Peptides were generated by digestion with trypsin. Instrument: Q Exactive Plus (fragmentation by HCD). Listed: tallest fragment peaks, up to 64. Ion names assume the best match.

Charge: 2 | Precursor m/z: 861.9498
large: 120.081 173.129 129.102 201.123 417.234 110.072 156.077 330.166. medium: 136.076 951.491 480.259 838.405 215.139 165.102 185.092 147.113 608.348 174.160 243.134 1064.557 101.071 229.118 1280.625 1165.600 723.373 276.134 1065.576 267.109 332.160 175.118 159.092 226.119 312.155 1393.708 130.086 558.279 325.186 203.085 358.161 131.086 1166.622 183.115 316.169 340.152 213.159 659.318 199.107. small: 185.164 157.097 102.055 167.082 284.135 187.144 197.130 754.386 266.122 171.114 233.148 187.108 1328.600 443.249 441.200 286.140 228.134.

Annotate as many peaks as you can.
- y1, 156.077
- y2, 284.135
- y4, 480.259
- y5, 608.348
- y6, 723.373
- y7, 838.405
- y8, 951.491
- y9, 1064.557
- y10, 1165.600
- y11, 1280.625
- y12, 1393.708
- b2, 201.123
- b3, 330.166
- b4, 443.249
- b5, 558.279
- b6, 659.318
- y2-H2O, 266.122
- y2-NH3, 267.109
- b2-H2O, 183.115
- b3-H2O, 312.155
- b7-H2O, 754.386
- a2, 173.129
- internal-TL-CO, 187.144
- internal-PV, 197.130
- internal-TL, 215.139
- internal-VQ, 228.134
- internal-VE, 229.118
- internal-EL, 243.134
- internal-PVQ, 325.186
- internal-ELD-H2O, 340.152
- internal-ELD, 358.161
- imm Q, 101.071
- imm E, 102.055
- imm H, 110.072

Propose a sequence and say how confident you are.
TVELDTLLDDKPVQH
Assignment confidence: almost certain

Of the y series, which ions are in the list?
y1, y2, y4, y5, y6, y7, y8, y9, y10, y11 and y12.

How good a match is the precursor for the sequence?
That is an error of +0.9 ppm, since the calculated m/z is 861.9491.

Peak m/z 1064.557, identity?
The m/z 1064.557 peak is y9, meaning the last 9 residues (LLDDKPVQH), charge 1+.